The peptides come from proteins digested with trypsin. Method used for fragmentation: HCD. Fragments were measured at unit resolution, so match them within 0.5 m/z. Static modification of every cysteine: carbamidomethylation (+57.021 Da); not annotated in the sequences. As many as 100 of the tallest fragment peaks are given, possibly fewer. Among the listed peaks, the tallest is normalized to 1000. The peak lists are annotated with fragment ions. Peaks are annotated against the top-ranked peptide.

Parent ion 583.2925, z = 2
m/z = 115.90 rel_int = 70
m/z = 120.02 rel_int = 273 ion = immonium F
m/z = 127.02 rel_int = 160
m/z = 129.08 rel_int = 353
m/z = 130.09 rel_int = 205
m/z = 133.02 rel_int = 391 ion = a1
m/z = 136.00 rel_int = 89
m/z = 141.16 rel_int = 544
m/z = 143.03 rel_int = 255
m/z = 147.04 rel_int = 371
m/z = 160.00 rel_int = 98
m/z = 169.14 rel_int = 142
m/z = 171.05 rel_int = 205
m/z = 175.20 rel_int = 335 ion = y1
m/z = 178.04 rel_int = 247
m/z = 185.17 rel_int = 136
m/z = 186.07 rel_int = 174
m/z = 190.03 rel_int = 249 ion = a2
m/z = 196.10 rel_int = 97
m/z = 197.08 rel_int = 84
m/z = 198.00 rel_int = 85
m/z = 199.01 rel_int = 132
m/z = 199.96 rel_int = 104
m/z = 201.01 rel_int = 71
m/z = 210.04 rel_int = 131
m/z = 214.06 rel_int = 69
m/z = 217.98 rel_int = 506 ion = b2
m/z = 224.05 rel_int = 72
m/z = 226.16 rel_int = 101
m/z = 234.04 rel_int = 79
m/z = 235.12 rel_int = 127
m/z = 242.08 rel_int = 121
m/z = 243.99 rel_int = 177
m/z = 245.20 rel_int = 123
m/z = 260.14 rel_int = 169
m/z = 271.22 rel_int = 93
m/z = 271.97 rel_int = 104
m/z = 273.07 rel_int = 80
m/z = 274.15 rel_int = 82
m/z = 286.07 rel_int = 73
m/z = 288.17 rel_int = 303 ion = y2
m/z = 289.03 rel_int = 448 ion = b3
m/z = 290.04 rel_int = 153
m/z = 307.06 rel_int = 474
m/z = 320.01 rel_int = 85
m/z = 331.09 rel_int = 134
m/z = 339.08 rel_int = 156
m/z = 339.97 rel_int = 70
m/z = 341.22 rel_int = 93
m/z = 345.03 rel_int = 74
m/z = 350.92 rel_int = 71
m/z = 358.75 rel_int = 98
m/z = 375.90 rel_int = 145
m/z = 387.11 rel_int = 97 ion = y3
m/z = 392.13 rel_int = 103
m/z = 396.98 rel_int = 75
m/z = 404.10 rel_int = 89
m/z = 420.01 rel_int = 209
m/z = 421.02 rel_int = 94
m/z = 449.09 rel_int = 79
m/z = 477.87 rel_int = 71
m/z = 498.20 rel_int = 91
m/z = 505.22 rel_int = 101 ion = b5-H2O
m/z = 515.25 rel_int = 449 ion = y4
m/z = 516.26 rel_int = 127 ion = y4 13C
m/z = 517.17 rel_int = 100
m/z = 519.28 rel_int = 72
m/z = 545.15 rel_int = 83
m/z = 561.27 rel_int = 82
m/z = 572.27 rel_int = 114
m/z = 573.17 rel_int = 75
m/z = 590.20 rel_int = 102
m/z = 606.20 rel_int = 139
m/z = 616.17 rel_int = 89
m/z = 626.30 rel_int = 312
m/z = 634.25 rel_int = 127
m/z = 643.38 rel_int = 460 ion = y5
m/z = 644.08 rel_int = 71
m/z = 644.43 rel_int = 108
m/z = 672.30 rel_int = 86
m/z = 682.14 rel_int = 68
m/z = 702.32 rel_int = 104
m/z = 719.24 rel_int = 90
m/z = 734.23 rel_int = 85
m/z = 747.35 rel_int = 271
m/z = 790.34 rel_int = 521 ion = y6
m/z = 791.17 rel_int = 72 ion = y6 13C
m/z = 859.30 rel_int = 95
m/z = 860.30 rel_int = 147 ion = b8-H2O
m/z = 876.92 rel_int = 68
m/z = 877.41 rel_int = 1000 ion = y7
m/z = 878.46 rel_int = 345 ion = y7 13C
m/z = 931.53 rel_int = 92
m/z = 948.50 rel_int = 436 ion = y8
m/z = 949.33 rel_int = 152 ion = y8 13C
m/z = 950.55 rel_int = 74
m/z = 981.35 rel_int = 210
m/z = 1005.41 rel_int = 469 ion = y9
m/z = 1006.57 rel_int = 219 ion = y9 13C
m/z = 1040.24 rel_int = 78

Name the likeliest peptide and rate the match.
CGASFQQVIR, very high, 99%

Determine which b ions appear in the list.
b2 and b3.

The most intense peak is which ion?
m/z 877.41 = y7; the last 7 residues (SFQQVIR), charge 1+.